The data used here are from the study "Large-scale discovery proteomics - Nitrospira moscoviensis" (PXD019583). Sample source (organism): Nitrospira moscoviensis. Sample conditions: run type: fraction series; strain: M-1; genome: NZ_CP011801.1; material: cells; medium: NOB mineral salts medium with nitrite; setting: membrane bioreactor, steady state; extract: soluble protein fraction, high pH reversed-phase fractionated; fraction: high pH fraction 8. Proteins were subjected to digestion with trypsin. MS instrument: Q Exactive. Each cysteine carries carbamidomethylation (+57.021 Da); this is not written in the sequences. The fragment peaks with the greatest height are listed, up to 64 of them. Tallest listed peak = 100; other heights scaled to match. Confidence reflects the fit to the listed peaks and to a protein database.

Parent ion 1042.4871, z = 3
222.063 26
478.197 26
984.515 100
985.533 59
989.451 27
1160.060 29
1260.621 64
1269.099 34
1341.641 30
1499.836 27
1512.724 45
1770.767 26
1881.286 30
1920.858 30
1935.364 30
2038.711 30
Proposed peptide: SIEDGSFAIIDHEAGAHDFEPAEWQVVR
Conf.: 60%
Alternatives: none found
Observed mass: 3124.439 Da
Peak annotations: 984.515 y8 | 989.451 y17++ | 1160.060 y20++ | 1260.621 y10 | 1269.099 y22++